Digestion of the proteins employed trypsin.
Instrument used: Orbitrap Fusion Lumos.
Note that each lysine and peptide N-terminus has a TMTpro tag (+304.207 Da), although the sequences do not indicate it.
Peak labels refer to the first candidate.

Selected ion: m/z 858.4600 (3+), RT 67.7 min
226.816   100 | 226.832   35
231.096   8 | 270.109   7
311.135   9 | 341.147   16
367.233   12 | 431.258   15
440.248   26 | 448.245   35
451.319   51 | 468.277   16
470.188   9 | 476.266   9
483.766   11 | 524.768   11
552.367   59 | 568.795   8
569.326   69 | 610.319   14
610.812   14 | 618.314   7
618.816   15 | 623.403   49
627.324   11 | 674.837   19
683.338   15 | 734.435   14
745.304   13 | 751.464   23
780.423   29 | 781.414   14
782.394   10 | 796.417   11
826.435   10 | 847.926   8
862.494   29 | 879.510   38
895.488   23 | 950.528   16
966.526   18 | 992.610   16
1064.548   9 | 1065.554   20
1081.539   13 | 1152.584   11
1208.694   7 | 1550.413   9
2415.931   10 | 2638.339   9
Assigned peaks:
* 451.319 = y1 +K
* 552.367 = y2 +T
* 623.403 = y3 +A
* 751.464 = y4 +Q
* 879.510 = y5 +Q
* 992.610 = y6 +I
* 468.277 = b1 +Y
* 569.326 = b2 +T
* 796.417 = b4 +P(ox)N
* 895.488 = b5 +V
* 966.526 = b6 +A
* 1081.539 = b7 +D
* 1152.584 = b8 +A
* 734.435 = y4-NH3
* 367.233 = y4-H2O++
* 862.494 = y5-NH3
* 431.258 = y5-H2O++
* 231.096 = internal TE
Assignment: YTP(ox)NVADATEAQIQQATK [fair, 70%]; anything else [speculative, 30%]
Observed mass: 2572.358 Da